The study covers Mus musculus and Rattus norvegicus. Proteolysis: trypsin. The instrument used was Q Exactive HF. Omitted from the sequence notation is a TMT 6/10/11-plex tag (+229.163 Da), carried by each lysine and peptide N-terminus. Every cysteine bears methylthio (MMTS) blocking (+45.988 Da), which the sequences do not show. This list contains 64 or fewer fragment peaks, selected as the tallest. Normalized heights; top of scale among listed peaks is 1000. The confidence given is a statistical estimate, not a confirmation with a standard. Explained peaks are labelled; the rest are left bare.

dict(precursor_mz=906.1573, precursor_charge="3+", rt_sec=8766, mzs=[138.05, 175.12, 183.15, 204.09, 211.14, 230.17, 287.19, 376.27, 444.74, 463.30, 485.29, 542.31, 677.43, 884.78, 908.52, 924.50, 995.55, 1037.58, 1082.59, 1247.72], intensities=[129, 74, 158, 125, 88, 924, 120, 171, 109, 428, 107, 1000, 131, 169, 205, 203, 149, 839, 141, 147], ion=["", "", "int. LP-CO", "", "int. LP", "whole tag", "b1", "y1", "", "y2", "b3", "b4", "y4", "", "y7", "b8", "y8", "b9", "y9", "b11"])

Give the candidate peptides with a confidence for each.
GPTGPPSTLPLGTQTSSGSSTLSK (prob. 0.99)